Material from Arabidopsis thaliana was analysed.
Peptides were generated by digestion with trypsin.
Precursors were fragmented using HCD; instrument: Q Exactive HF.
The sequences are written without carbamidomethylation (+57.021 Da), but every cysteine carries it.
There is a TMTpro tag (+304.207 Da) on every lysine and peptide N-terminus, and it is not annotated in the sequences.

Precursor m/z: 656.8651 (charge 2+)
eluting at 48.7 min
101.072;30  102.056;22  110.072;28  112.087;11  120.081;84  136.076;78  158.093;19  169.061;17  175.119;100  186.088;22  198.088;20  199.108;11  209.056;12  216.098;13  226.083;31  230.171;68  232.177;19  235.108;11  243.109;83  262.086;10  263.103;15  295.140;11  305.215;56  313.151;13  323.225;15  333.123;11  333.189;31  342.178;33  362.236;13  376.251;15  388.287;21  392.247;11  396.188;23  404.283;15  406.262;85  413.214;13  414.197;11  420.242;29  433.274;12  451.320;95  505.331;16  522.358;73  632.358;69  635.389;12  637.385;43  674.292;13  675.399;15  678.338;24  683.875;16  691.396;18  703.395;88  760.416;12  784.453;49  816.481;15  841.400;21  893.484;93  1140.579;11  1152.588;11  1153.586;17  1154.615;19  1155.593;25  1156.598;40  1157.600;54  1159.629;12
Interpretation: DGSNYIALR (prob. 0.95)
Molecular formula: C51[13C]7H94N14[15N]2O18; Theoretical neutral mass: 1311.7108 Da; Error: +3.7 ppm; Share of listed intensity explained: 23%; Bond coverage: 4 of 8; Source protein: 20 kDa chaperonin, chloroplastic (CPN20, O65282); Residues: 236-244; Order taken from the database: G2-N4, I6-L8
Peak assignments: 175.119 -> y1+ | 893.484 -> y8+ | 136.076 -> imm Y | 305.215 -> tag ion | 420.242 -> b1+ | 678.338 -> b4+ | 841.400 -> b5+ | 158.093 -> y1-NH3+ | 635.389 -> y5+ | 112.087 -> imm R-NH3 | 392.247 -> a1+